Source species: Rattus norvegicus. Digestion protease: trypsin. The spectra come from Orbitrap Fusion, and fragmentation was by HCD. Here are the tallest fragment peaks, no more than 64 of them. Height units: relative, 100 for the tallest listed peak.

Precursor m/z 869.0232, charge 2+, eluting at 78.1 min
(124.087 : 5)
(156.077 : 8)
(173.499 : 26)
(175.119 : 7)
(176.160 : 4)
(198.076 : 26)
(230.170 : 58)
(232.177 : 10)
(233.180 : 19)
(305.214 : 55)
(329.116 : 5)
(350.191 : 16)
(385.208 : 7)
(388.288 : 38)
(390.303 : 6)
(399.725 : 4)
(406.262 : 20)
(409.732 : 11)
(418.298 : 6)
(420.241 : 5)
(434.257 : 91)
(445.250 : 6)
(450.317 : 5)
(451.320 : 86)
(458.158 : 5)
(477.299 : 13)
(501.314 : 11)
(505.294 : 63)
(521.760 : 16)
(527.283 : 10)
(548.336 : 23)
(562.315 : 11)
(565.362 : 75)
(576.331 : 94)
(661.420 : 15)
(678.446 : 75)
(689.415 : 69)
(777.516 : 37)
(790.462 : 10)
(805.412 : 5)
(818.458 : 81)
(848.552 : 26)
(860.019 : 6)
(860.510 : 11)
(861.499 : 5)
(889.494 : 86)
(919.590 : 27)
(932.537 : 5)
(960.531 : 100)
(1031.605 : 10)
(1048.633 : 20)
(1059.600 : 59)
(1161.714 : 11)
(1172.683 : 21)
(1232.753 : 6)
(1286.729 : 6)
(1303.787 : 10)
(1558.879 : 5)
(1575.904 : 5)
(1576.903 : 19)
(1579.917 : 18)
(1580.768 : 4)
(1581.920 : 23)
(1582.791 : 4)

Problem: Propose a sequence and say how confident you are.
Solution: [TMTpro]-EAALEAAVLNK[TMTpro], 99%

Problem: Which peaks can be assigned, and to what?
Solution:
whole tag: 305.214
int(AALE): 385.208
a1: 406.262
b1: 434.257
y1: 451.320
a2: 477.299
b2: 505.294
a3: 548.336
y2: 565.362
b3: 576.331
y3-NH3: 661.420
y3: 678.446
b4: 689.415
y4: 777.516
a5: 790.462
b5: 818.458
y5: 848.552
precursor-H2O^2: 860.019
precursor-NH3^2: 860.510
a6: 861.499
b6: 889.494
y6: 919.590
a7: 932.537
b7: 960.531
y7-NH3: 1031.605
y7: 1048.633
b8: 1059.600
y8: 1161.714
b9: 1172.683
y9: 1232.753
b10: 1286.729
y10: 1303.787